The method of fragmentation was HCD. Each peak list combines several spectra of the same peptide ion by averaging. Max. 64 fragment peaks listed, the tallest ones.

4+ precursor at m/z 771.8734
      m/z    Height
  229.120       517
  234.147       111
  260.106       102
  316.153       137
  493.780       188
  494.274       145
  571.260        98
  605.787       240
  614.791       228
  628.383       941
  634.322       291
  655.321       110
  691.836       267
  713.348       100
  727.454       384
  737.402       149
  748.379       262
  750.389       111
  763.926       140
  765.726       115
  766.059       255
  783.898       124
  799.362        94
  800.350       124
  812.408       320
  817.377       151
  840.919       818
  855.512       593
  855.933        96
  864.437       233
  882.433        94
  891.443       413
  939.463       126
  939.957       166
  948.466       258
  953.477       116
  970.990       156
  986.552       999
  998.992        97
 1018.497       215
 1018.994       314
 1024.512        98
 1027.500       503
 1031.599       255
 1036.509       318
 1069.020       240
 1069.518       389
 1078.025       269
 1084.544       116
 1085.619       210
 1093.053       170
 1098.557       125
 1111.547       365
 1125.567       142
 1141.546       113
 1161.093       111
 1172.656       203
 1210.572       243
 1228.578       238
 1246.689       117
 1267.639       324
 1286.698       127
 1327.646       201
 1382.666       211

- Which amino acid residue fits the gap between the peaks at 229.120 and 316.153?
  The match is serine (S): gap 87.033, residue mass 87.032.

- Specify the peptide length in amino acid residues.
  Residues: 31.

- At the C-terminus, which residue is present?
  The residue is lysine (K).

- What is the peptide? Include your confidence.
  DLSSNTQALTGTNTGGAIDGVSATDRSPYSK
Posterior probability: 99%
Also possible: n/a

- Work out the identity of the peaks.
  229.120,b2+
234.147,y2+
316.153,b3+
634.322,y12++
691.836,y13++
737.402,y6+
748.379,y14++
783.898,y15++
799.362,b8-H2O+
800.350,b8-NH3+
812.408,y16++
817.377,b8+
840.919,y17++
882.433,y18-H2O++
891.443,y18++
939.463,y19-H2O++
939.957,y19-NH3++
948.466,y19++
953.477,y8+
998.992,y20++
1018.497,y21-H2O++
1018.994,y21-NH3++
1024.512,y9+
1027.500,y21++
1069.020,y22-H2O++
1069.518,y22-NH3++
1078.025,y22++
1111.547,y10+
1125.567,y23-H2O++
1267.639,y12+
1382.666,y13+